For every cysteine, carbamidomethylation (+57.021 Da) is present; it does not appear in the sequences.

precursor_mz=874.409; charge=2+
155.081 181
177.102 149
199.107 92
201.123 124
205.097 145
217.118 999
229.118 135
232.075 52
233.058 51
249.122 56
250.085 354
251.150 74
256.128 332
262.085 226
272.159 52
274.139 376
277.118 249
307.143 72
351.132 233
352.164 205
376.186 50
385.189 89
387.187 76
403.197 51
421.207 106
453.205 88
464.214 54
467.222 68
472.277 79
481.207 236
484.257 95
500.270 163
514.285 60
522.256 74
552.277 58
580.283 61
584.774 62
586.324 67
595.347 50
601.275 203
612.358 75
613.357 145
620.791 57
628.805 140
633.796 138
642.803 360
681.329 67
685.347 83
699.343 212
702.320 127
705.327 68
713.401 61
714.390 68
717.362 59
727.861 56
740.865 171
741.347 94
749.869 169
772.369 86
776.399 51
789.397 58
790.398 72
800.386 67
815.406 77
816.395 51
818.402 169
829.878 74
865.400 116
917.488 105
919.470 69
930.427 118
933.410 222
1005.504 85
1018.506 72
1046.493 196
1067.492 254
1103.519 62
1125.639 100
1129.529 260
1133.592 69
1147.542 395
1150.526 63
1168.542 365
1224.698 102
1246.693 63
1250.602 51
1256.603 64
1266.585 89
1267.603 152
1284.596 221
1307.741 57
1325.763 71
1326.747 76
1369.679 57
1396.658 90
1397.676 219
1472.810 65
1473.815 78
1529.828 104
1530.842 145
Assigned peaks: y2 +CA (250.085), y3 +T (351.132), y4 +L (464.214), y5 +H (601.275), y6 +T (702.320), y7 +I (815.406), y8 +D (930.427), y9 +H (1067.492), y10 +T (1168.542), y10++ (584.774), y11 +V (1267.603), y12 +E (1396.658), y13++ +F (772.369), b2 +GF (205.097), b3 +F (352.164), b4 +E (481.207), b5 +V (580.283), b6 +T (681.329), b8 +HD (933.410), b9 +I (1046.493), b10 +T (1147.542), b11 +H (1284.596), b11++ (642.803), b12 +L (1397.676), b12++ (699.343), b13++ +T (749.869), b14++ +C (829.878), y2-H2O (232.075), y10-H2O (1150.526), b10-H2O (1129.529), b11-H2O (1266.585), b11-H2O++ (633.796), b13-H2O++ (740.865), a2 (177.102), a5 (552.277), a11 (1256.603), a12 (1369.679), precursor-H2O++ (865.400), internal-VT (201.123), internal-EV (229.118), internal-FE-CO (249.122), internal-HL (251.150), internal-TC (262.085), internal-FE (277.118), internal-FEV (376.186), internal-VTHD (453.205), internal-EVTH (467.222)
Possible identities:
* GFFEVTHDITHLTCA, high
Elemental formula: C78H114N20O24S
Calculated monoisotopic mass: 1746.8036 Da
Cleavage: one end was not made by the enzyme

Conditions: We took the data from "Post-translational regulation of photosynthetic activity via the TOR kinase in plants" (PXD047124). The biological source of the sample is Nicotiana benthamiana. Conditions of this sample: material: leaf; treatment: AZD-8055 (TOR inhibitor); dose: 10 µM. The proteins were cleaved with trypsin. Run on Q Exactive, fragmented with HCD.